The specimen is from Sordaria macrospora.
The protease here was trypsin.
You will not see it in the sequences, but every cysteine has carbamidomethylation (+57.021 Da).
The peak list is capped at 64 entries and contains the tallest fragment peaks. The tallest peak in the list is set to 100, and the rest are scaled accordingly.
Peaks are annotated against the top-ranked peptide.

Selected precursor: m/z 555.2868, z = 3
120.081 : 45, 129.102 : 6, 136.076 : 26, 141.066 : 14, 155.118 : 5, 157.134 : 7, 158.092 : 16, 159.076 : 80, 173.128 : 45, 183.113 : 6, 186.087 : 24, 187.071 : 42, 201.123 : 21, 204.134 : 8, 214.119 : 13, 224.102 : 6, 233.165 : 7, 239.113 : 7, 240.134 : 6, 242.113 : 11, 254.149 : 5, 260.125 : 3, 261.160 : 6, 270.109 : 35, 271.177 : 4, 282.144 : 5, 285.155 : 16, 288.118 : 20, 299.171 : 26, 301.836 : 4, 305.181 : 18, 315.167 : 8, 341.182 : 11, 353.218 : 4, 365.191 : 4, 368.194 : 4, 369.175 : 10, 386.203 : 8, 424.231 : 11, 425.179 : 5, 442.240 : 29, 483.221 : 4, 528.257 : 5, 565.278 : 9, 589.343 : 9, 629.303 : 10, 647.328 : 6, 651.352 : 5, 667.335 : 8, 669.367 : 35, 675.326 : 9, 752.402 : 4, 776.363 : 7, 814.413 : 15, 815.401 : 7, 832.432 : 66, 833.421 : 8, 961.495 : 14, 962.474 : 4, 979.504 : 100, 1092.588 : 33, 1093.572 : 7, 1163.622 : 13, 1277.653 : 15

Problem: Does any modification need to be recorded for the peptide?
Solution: Modifications to report: none.

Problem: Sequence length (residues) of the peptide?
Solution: 15 residues in total.

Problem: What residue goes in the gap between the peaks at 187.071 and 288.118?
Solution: Peak-to-peak difference 101.047; matches threonine (T), residue mass 101.048.

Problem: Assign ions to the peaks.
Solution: y2 +GK 204.134, y3 +T 305.181, y4 +H 442.240, y6 +NL 669.367, y8 +FY 979.504, y9 +L 1092.588, y10 +A 1163.622, y11 +N 1277.653, b2 +DA 187.071, b3 +T 288.118, y1-H2O 129.102, y4-H2O 424.231, y6-H2O 651.352, y8-H2O 961.495, y8-NH3 962.474, b3-H2O 270.109, b4-H2O 369.175, b5-H2O 483.221, b7-H2O 667.335, b8-H2O 814.413, b8-NH3 815.401, a2 159.076, a3 260.125, int. NA-CO 158.092, int. TV-CO 173.128, int. TV-H2O 183.113, int. NA 186.087, int. TV 201.123, int. VN 214.119, int. LF-CO 233.165, int. HT 239.113, int. LF 261.160, int. VNA 285.155, int. NAL 299.171, int. TVN 315.167, int. NLH 365.191, int. ATVN 386.203, int. FYN 425.179, int. YNLH 528.257, imm F 120.081, imm Y 136.076

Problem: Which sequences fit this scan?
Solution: DATVNALFYNLHTGK
Match confidence: near certain, 99%
Other contenders: -

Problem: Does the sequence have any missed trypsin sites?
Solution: Missed cleavages: none.